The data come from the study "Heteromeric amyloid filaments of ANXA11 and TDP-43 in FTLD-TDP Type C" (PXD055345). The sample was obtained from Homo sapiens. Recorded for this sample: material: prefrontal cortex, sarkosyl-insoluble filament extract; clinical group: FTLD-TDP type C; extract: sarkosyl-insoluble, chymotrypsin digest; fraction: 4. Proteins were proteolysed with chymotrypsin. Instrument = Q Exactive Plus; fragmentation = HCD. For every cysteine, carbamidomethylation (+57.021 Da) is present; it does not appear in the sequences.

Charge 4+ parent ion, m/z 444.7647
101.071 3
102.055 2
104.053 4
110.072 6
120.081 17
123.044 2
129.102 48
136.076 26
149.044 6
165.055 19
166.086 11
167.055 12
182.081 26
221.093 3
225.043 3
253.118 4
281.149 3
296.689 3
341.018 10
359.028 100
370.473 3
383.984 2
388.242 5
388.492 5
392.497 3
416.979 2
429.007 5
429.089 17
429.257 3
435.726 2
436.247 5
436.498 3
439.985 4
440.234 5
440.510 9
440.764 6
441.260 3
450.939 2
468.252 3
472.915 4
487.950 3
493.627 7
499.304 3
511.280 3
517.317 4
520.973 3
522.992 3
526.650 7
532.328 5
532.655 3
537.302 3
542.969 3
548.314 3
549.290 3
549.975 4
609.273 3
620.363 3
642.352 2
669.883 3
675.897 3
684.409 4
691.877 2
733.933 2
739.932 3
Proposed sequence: KKIEKQLQKDKQVY, probability 0.85
Modified residues: none | Chemical formula: C80H138N22O23 | Matched intensity: 31% | Bond coverage: 6 of 13 | Species: Homo sapiens | Neutral mass: 1775.030 Da | Peptide ends: one end was not made by the enzyme
Identified fragments:
imm(Q) 101.071
imm(E) 102.055
b2^2 129.102
imm(Y) 136.076
y1 182.081
y2 281.149
precursor-NH3^4 440.510
precursor-NH3^4 iso1 440.764
b12^3 499.304
y8^2 511.280
b13^3 532.328
y4 537.302
b10^2 620.363
b11-NH3^2 675.897
b11^2 684.409
b12-NH3^2 739.932